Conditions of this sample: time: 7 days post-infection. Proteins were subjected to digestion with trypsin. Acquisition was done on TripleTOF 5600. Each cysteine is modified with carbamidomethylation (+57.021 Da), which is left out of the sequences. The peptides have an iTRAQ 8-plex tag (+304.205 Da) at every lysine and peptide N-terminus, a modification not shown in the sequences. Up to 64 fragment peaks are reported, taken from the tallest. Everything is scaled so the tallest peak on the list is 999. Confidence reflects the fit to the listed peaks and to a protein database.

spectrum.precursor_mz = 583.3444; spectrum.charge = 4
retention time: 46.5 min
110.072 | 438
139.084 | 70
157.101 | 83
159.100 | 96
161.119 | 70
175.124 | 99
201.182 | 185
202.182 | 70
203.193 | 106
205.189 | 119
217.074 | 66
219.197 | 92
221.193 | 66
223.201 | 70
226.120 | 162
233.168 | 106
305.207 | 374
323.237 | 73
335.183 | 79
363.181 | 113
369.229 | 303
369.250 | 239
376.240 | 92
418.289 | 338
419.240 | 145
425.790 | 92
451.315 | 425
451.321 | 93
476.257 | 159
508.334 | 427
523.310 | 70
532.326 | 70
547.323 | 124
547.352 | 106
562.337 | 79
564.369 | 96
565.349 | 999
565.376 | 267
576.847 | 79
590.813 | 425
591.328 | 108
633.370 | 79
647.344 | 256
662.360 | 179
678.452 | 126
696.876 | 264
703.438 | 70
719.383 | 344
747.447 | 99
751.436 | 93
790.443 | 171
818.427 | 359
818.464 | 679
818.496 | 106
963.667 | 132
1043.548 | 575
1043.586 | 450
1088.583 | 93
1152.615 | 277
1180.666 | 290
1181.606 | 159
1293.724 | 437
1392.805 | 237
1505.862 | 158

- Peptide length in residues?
  16 amino acid residues.

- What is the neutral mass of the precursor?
  Evaluating 4 × (m/z − 1.00728) gives 2329.348 Da.

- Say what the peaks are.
  818.464 -> b5; 1043.586 -> b7; 110.072 -> imm H; 1293.724 -> b9; 508.334 -> y2; 590.813 -> b8²⁺; 719.383 -> b4; 418.289 -> b1; 1392.805 -> b10; 662.360 -> b3; 1505.862 -> b11; 678.452 -> y4; 363.181 -> internal PQH; 547.352 -> y3-H2O; 451.321 -> y1

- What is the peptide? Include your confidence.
  #1 IEDGVPQHLVLFLGGK (very strong)

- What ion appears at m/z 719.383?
  The ion b4 gives the peak at m/z 719.383; it corresponds to the first 4 residues (IEDG), charge 1+.

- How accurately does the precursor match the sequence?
  Since the calculated m/z is 583.3478, the error works out to -5.8 ppm.

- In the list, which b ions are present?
  b1, b3, b4, b5, b7, b8, b9, b10 and b11.